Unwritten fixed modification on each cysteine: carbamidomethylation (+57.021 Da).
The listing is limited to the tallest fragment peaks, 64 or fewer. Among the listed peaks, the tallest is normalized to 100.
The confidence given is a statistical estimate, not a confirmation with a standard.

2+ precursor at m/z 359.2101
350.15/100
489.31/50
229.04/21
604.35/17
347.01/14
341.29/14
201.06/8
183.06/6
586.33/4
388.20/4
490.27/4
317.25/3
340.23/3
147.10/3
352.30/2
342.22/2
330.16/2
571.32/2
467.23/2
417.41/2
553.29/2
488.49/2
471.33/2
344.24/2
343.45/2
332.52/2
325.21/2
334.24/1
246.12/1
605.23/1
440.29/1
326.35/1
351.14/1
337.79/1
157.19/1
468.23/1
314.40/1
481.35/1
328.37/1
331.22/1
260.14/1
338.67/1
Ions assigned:
y_1 +K	147.10
y_3 +AV	317.25
y_4 +A	388.20
y_5 +T	489.31
y_6 +D	604.35
b_2 +LD	229.04
b_3 +T	330.16
b_6 +AAV	571.32
y_6-H2O	586.33
a_2	201.06
p-H2O++	350.15
y_5 isotope	490.27
y_6 isotope	605.23
Likeliest peptide: LDTAAVK
Conf.: confident
Precursor mass error: -1.7 ppm
Explained intensity: 75%
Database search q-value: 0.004
Protein's organism: Homo sapiens
Precursor neutral mass: 716.406 Da
Termini: one end was not made by the enzyme
Residues whose order the peaks leave open: A5-V6

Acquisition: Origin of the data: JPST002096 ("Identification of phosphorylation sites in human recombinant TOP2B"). Species sampled: Homo sapiens. In vitro kinase assay, SDS-PAGE, TOP2B band excised; in-gel reduction (TCEP), alkylation (iodoacetamide), trypsin digestion; nano C18 LC, 60 min gradient; LTQ-Orbitrap Velos Pro, positive mode, top-10 data-dependent CID; Mascot phosphosite search. Sample details: strain: HEK293 (protein source); material: recombinant deubiquitinated TOP2B protein, gel band; method: nano C18 LC-MS/MS, LTQ-Orbitrap Velos Pro, CID top-10. Digestion protease: trypsin. MS/MS fragmentation: CID. The fragment scans are low resolution (about ±0.5 m/z).